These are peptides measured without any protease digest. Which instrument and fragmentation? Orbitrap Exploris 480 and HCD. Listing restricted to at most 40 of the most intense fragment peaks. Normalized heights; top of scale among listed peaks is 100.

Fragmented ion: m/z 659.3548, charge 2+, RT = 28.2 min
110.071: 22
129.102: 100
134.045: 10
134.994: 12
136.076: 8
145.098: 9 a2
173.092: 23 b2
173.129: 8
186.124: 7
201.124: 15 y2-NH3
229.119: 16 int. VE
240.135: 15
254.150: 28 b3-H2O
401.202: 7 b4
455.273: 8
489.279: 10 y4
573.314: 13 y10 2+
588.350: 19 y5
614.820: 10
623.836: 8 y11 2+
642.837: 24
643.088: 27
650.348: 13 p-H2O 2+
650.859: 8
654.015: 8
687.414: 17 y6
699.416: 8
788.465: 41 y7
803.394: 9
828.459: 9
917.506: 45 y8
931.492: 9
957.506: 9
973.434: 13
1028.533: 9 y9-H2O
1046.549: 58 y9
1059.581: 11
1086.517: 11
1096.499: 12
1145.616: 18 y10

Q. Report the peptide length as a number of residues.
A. 12 amino acid residues.

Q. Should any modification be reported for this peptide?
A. Nope.

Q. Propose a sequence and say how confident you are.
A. ATVEETVVRDKA
Confidence: confident, 99%

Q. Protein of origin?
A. Serine/threonine-protein phosphatase 2A 65 kDa regulatory subunit A alpha isoform (PPP2R1A, P30153, Homo sapiens), residues 97 to 108 (other genes whose proteins hold it: 1).